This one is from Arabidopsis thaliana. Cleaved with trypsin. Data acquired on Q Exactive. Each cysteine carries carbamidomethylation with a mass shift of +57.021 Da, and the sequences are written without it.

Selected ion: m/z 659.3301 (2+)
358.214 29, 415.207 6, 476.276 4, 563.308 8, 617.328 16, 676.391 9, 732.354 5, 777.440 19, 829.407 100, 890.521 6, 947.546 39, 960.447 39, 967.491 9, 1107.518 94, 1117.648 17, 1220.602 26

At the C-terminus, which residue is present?
R, that is, arginine.

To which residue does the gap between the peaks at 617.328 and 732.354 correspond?
The step is 115.026; aspartate (D) has residue mass 115.027 and matches it.

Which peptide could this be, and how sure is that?
PLFMPDEELAR
Probability correct: 99%
Not ruled out: nothing close

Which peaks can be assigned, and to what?
m/z 358.214: b3
m/z 415.207: y7++
m/z 617.328: y5
m/z 732.354: y6
m/z 829.407: y7
m/z 960.447: y8
m/z 1107.518: y9
m/z 1220.602: y10
Likely interfering peptide: AEGLGLTLSSLEK (2+, m/z 659.37): y4 476.276, y5 563.308, y6 676.391, y7 777.440, y8 890.521, y9 947.546, y11 1117.648